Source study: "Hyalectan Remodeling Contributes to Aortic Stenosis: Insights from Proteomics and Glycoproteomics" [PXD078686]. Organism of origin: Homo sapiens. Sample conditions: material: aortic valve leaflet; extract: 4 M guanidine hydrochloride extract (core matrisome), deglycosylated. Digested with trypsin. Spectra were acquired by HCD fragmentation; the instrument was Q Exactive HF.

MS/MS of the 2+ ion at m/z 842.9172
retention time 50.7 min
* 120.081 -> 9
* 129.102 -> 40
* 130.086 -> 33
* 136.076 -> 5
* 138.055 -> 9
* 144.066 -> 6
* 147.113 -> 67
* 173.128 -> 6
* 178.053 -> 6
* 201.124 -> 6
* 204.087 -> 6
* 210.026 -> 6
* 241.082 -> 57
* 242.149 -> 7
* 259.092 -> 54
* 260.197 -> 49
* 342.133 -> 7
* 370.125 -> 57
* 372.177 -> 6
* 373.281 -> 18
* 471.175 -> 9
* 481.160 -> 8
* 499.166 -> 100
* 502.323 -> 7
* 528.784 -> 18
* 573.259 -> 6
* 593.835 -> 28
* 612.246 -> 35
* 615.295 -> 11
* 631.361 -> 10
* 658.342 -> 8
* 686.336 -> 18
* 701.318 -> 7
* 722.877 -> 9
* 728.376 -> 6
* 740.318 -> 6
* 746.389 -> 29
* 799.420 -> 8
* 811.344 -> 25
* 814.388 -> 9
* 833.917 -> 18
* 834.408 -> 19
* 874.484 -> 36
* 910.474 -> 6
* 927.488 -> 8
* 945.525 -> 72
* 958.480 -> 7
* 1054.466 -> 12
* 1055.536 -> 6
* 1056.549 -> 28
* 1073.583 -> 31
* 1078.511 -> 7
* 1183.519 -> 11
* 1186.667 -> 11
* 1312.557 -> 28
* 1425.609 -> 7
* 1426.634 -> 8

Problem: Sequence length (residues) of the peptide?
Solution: The peptide is 14 residues long.

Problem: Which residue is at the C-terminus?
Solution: That is lysine (K).

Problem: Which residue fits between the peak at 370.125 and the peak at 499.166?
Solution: A difference of 129.041 is observed; it matches glutamate (E), residue mass 129.043.

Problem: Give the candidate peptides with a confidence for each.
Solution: (-17.03)-QEEELQAKDEELLK
Confidence: very strong

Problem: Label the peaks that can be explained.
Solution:
| m/z | ion |
|---|---|
| 147.113 | y1 |
| 260.197 | y2 |
| 373.281 | y3 |
| 502.323 | y4 |
| 631.361 | y5 |
| 746.389 | y6 |
| 874.484 | y7 |
| 945.525 | y8 |
| 1073.583 | y9 |
| 1186.667 | y10 |
| 593.835 | y10(2+) |
| 722.877 | y12(2+) |
| 241.082 | b2 |
| 370.125 | b3 |
| 499.166 | b4 |
| 612.246 | b5 |
| 740.318 | b6 |
| 811.344 | b7 |
| 1054.466 | b9 |
| 1183.519 | b10 |
| 1312.557 | b11 |
| 129.102 | y1-18 |
| 130.086 | y1-17 |
| 728.376 | y6-18 |
| 1056.549 | y9-17 |
| 528.784 | y9-17(2+) |
| 481.160 | b4-18 |
| 342.133 | a3 |
| 471.175 | a4 |
| 833.917 | parent-18(2+) |
| 834.408 | parent-17(2+) |
| 242.149 | int. LQ |
| 259.092 | int. EE |
| 372.177 | int. EEL |

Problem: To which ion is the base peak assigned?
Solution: The peak at m/z 499.166 belongs to b4, i.e. the first 4 residues (QEEE), charge 1+.

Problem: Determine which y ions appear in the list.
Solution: y1, y2, y3, y4, y5, y6, y7, y8, y9, y10 and y12.